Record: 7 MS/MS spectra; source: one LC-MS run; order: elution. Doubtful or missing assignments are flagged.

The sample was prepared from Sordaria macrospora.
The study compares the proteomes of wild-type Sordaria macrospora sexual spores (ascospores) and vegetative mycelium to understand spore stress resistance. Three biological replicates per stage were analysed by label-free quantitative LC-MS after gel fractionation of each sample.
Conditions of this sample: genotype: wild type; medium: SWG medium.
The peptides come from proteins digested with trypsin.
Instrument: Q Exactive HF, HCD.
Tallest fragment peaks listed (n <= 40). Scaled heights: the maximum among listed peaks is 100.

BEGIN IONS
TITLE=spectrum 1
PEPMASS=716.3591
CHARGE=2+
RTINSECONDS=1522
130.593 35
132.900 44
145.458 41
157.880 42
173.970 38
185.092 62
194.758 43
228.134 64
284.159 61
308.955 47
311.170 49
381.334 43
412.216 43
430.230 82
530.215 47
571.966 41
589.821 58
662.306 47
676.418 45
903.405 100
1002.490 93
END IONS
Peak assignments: none
Peptide call: none found

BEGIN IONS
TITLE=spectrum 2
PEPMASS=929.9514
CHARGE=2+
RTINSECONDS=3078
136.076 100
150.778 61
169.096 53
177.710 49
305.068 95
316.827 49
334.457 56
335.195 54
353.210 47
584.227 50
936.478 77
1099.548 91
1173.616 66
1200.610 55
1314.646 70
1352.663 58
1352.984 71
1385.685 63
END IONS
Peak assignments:
- immonium Y, 136.076
- y(8), 936.478
- y(9), 1099.548
- y(10), 1200.610
- y(11), 1314.646
- y(12), 1385.685
Peptide call: PGFTAANTYYTLNNGVR (prob. 0.90)
Modified residues: none
Mass error: -6.8 ppm
Backbone bonds with an ion: 5 of 16

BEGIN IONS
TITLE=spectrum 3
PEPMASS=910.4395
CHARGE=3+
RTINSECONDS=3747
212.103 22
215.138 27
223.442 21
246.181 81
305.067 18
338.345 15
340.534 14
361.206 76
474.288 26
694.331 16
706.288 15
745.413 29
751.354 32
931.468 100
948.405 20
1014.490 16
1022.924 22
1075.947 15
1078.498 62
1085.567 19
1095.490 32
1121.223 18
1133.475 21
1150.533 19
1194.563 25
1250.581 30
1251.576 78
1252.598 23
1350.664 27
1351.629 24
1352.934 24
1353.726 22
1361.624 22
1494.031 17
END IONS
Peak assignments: none
Peptide call: no confident match

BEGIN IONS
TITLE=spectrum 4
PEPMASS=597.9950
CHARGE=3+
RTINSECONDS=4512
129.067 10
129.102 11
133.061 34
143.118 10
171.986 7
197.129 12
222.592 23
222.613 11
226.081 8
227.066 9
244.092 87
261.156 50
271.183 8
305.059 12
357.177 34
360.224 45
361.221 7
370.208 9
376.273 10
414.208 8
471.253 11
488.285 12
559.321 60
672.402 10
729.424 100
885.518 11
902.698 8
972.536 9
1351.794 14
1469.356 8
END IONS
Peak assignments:
- b(2), 261.156
- b(3), 360.224
- y(4), 559.321
- y(5), 672.402
- y(6), 729.424
Peptide call: IFVKHM(ox)YQGLRPMR (prob. 0.30)

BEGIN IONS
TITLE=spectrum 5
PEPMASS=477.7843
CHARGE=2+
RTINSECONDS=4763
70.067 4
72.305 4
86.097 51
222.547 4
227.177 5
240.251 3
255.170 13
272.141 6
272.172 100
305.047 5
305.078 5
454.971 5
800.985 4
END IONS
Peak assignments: none
Peptide call: unassigned

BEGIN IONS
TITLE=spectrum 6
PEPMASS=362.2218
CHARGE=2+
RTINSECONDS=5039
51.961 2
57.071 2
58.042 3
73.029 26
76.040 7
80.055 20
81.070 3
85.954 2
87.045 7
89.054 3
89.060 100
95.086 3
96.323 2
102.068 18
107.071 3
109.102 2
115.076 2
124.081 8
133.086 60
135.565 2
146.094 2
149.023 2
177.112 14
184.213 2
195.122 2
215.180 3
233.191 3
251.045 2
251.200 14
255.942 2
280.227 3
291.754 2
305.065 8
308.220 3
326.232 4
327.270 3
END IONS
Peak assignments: none
Peptide call: no confident match

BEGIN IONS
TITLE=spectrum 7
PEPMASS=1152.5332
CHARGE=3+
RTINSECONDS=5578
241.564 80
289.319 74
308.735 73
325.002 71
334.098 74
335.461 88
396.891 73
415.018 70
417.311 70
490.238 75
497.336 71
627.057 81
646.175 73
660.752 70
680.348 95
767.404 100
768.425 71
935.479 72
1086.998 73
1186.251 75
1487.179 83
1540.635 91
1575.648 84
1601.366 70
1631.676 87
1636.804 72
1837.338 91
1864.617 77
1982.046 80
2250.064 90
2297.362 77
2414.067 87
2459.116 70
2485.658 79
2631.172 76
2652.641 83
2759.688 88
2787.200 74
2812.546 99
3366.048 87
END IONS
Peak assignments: none
Peptide call: none found